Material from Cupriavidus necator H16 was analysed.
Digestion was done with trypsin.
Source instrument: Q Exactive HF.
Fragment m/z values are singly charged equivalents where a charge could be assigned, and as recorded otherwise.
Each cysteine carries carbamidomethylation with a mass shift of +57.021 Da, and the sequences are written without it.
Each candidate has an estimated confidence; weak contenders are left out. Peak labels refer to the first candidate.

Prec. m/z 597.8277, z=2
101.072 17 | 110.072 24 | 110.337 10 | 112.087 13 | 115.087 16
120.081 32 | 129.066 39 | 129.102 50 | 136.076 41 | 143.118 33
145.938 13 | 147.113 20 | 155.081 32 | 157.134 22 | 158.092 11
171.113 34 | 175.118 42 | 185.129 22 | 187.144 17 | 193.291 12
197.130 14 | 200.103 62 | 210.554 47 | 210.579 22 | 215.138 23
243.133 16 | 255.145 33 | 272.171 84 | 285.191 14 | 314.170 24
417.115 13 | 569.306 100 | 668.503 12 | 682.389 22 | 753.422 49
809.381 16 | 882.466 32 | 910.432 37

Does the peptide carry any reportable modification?
Nope.

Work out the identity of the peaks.
175.118	y1
272.171	y2
569.306	y5
682.389	y6
753.422	y7
882.466	y8
129.066	b2
200.103	b3
158.092	y1-17
255.145	y2-17
101.072	a2
157.134	internal AL-28
185.129	internal AL
215.138	internal LE-28
243.133	internal LE
314.170	internal ALE
112.087	R-17 immonium

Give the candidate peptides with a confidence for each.
AGALEALPAEPR
Confidence: 99%
Other contenders: n/a

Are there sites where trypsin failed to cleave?
Zero missed sites.

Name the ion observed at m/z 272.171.
m/z 272.171 represents y2, namely the last 2 residues (PR), charge 1+.

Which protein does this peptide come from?
Sigma-54-dependent Fis family transcriptional regulator (H16_B0193, Q0K4T0), residues 40 to 51.